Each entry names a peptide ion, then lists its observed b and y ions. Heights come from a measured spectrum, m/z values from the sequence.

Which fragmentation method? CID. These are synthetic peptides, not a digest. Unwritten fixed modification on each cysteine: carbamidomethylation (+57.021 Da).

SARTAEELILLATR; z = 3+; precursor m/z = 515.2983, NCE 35
175.119 8 y1
276.167 21 y2
287.190 7 y5^2
315.178 1 b3
343.732 5 y6^2
347.204 52 y3
373.177 2 b7^2
400.274 2 y7^2
416.225 2 b4
429.719 18 b8^2
460.288 45 y4
464.795 5 y8^2
486.261 100 b9^2
529.316 3 y9^2
542.803 72 b10^2
564.835 3 y10^2
573.372 41 y5
599.346 63 b11^2
615.359 4 y11^2
616.305 3 b6
634.864 34 b12^2
685.388 20 b13^2
686.456 14 y6
693.409 2 y12^2
745.348 4 b7
858.432 13 b8
971.516 10 b9
1084.600 4 b10

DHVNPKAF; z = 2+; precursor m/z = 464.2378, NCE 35
166.086 22 y1
237.123 33 y2
253.093 71 b2
338.195 6 y6^2
346.180 34 b6^2
352.162 30 b3
365.218 10 y3
381.698 100 b7^2
406.724 30 y7^2
563.257 10 b5
576.314 31 y5
675.382 52 y6
691.352 56 b6
762.389 4 b7

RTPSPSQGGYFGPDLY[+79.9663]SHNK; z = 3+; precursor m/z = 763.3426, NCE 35
258.156 4 b2
261.156 4 y2
270.150 6 b5^2
313.666 5 b6^2
355.209 4 b3
364.642 2 y5^2
377.696 1 b7^2
398.215 3 y3
406.206 3 b8^2
421.184 5 y6^2
434.717 4 b9^2
442.241 8 b4
478.697 4 y7^2
485.247 9 y4
516.249 7 b10^2
527.224 32 y8^2
539.294 6 b5
555.734 35 y9^2
589.783 16 b11^2
618.294 15 b12^2
626.326 8 b6
629.269 35 y10^2
666.820 5 b13^2
710.800 26 y11^2
724.334 13 b14^2
728.276 40 y5
739.311 21 y12^2
754.384 100 b7
767.822 1 y13^2
780.876 12 b15^2
811.406 7 b8
831.851 3 y14^2
841.360 18 y6
868.427 16 b9
875.367 8 y15^2
902.391 7 b16^2
923.893 12 y16^2
945.907 5 b17^2
956.387 16 y7
967.409 5 y17^2
1014.436 11 b18^2
1015.936 12 y18^2
1031.490 42 b10
1053.440 42 y8
1066.460 6 y19^2
1071.458 9 b19^2
1110.462 36 y9
1178.559 27 b11
1235.580 18 b12
1257.530 11 y10
1447.660 2 b14

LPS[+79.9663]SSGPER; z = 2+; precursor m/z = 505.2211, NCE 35
175.119 3 y1
211.144 13 b2
378.142 5 b3
400.153 19 y7^2
401.214 3 y3
448.679 100 y8^2
458.236 11 y4
465.174 7 b4
545.268 5 y5
552.207 1 b5
632.300 8 y6
799.298 10 y7
835.323 4 b8
896.351 2 y8

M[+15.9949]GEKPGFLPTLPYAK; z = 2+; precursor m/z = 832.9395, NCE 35
334.107 14 b3
381.213 3 y3
462.202 3 b4
478.266 39 y4
591.350 3 y5
602.342 3 y11^2
642.836 3 b12^2
666.390 20 y12^2
692.398 3 y6
730.911 1 y13^2
759.887 4 b14^2
763.344 4 b7
789.451 36 y7
876.428 13 b8
902.535 13 y8
1049.603 3 y9
1074.529 3 b10
1106.625 7 y10
1187.613 29 b11
1203.677 100 y11
1331.772 4 y12
1447.729 3 b13
1518.766 3 b14

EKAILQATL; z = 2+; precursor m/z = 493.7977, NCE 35
233.150 14 y2
258.145 3 b2
304.187 26 y3
329.182 3 b3
342.208 1 b6^2
428.250 100 b8^2
429.276 51 y8^2
432.245 39 y4
442.266 19 b4
545.329 43 y5
555.350 14 b5
658.413 3 y6
683.409 23 b6
729.451 10 y7
754.446 11 b7
855.493 30 b8
857.545 19 y8

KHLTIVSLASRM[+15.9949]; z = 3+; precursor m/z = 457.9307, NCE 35
166.053 7 y1
240.650 5 b4^2
266.161 1 b2
297.192 11 b5^2
322.154 6 y2
340.673 18 y6^2
346.726 38 b6^2
379.245 5 b3
390.208 20 y7^2
409.186 56 y3
446.784 86 b8^2
480.223 100 y4
482.303 51 b9^2
497.273 4 y9^2
525.819 7 b10^2
553.816 3 y10^2
593.308 26 y5
603.870 29 b11^2
622.345 13 y11^2
680.340 36 y6
692.445 21 b6
779.408 10 y7
892.492 3 y8

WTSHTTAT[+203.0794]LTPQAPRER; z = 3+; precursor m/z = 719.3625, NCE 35
288.134 1 b2
357.664 1 b6^2
427.236 4 y7^2
477.759 1 y8^2
512.225 2 b4
534.301 1 y9^2
557.315 2 y4
613.273 2 b5
652.312 100 b10^2
686.365 3 y10^2
700.838 5 b11^2
721.884 2 y11^2
772.407 7 y12^2
822.931 18 y13^2
853.464 2 y7
891.461 6 y14^2
934.977 22 y15^2
954.512 2 y8
985.500 5 y16^2
991.484 2 b16^2

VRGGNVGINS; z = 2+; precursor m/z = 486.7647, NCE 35
220.093 39 y2
256.177 6 b2
320.680 1 b7^2
333.177 4 y3
370.220 1 b4
377.222 15 b8^2
390.198 12 y4
434.243 86 b9^2
583.331 29 b6
640.353 17 b7
717.353 7 y8
753.437 100 b8
867.480 2 b9

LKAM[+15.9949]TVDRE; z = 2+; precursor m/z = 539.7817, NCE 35
242.186 23 b2
304.162 23 y2
313.223 4 b3
419.188 13 y3
460.259 3 b4
466.255 16 b8^2
483.240 35 y8^2
518.257 12 y4
561.307 2 b5
619.305 18 y5
660.375 4 b6
766.340 19 y6
775.402 23 b7
837.377 100 y7

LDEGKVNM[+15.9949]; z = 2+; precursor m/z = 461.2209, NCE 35
166.053 9 y1
229.118 53 b2
254.133 1 y4^2
280.096 8 y2
347.165 3 y6^2
358.161 15 b3
379.165 7 y3
404.679 4 y7^2
415.182 2 b4
507.260 4 y4
543.277 4 b5
564.281 38 y5
642.346 7 b6
693.324 100 y6
756.389 12 b7
808.351 19 y7

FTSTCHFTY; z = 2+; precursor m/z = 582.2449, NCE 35
182.081 13 y1
249.123 35 b2
283.129 22 y2
284.132 7 y4^2
336.155 3 b3
364.147 6 y5^2
367.650 2 b6^2
414.671 2 y6^2
430.197 10 y3
437.203 3 b4
441.184 8 b7^2
458.187 15 y7^2
491.708 33 b8^2
508.711 6 y8^2
567.256 47 y4
597.234 3 b5
727.287 17 y5
734.293 16 b6
828.334 14 y6
881.361 24 b7
915.367 100 y7
982.409 66 b8
1016.414 11 y8

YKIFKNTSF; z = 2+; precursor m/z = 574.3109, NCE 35
166.086 5 y1
253.118 10 y2
276.663 3 b4^2
292.166 44 b2
298.656 1 y5^2
340.710 1 b5^2
354.166 2 y3
372.190 1 y6^2
397.732 3 b6^2
405.250 29 b3
428.732 3 y7^2
448.255 6 b7^2
468.209 9 y4
491.771 80 b8^2
492.779 42 y8^2
552.318 36 b4
596.304 12 y5
680.413 8 b5
743.372 52 y6
794.456 4 b6
856.456 100 y7
895.504 9 b7
982.536 12 b8
984.551 2 y8